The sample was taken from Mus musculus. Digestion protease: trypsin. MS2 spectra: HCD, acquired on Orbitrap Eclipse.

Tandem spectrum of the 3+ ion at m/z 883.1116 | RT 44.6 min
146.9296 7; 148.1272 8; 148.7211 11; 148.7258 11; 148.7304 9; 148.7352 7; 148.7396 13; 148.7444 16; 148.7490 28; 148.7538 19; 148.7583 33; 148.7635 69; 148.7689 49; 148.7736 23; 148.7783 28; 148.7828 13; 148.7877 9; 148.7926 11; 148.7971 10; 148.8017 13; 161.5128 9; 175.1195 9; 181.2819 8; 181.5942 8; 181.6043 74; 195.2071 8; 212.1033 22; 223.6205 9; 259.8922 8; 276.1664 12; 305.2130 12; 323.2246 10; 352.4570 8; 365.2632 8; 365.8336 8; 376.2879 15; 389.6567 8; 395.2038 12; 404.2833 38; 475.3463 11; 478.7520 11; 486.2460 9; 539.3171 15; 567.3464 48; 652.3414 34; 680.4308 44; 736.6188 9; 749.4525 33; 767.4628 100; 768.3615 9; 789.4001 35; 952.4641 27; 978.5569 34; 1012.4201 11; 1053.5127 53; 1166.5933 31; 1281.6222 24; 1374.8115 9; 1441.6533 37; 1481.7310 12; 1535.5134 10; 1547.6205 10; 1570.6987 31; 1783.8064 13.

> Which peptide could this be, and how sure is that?
[TMTpro]-VYLSPNVEC[Carbamidomethyl]DLTYHNVYTR, probability 0.99

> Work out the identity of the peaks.
175.1195: y1+, 212.1033: internal PN, 276.1664: y2+, 305.2130: intact tag, 376.2879: a1+, 395.2038: y6++, 404.2833: b1+, 567.3464: b2+, 652.3414: y5+, 680.4308: b3+, 749.4525: b4-H2O+, 767.4628: b4+, 789.4001: y6+, 952.4641: y7+, 978.5569: b6+, 1053.5127: y8+, 1166.5933: y9+, 1281.6222: y10+, 1441.6533: y11+, 1481.7310: b10+, 1570.6987: y12+, 1783.8064: y14+

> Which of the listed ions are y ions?
y1, y2, y5, y6, y7, y8, y9, y10, y11, y12 and y14.

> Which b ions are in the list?
b1, b2, b3, b4, b6 and b10.